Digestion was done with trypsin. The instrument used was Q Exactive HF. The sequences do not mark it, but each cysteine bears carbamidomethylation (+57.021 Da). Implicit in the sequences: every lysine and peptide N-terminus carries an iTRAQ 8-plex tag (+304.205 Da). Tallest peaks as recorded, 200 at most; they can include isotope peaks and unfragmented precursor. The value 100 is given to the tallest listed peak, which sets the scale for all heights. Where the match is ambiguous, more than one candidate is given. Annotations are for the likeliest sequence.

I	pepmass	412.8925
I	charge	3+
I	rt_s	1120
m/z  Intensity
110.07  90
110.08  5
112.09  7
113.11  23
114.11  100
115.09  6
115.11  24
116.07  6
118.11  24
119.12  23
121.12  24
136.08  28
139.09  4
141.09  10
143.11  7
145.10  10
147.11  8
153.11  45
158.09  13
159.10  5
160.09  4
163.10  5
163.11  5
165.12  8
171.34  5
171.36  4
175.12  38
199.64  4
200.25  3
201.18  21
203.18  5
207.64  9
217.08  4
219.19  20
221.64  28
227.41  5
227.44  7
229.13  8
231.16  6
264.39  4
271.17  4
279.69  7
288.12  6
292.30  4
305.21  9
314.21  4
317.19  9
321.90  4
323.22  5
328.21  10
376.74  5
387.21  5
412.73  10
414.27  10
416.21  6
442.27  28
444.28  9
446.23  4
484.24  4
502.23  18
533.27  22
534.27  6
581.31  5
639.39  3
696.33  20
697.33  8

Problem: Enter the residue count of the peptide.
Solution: Residue count: 8.

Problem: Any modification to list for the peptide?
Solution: No, there is none to report.

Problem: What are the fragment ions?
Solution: 175.12 is y1 +R, 317.19 is y3 +AA, 446.23 is y4 +E, 533.27 is y5 +S, 696.33 is y6 +Y, 442.27 is b1 +H, 221.64 is b1^2, 271.17 is b2^2 +V, 158.09 is y1-NH3, 229.13 is y2-NH3, 217.08 is internal SE, 288.12 is internal SEA, 110.07 is imm. H, 112.09 is imm. R-NH3, 136.08 is imm. Y, 305.21 is cleaved tag, 113.11 is reporter, 114.11 is reporter, 115.11 is reporter, 118.11 is reporter, 119.12 is reporter, 121.12 is reporter, 534.27 is y5 iso1, 697.33 is y6 iso1

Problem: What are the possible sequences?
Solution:
* HVYSEAAR - 99%

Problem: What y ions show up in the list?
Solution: y1, y3, y4, y5 and y6.

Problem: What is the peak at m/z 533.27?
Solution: The ion at m/z 533.27 is y5, corresponding to the last 5 residues (SEAAR), charge 1+.

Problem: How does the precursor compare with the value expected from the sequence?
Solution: The m/z should be 412.8928 in theory, so the error is -0.7 ppm.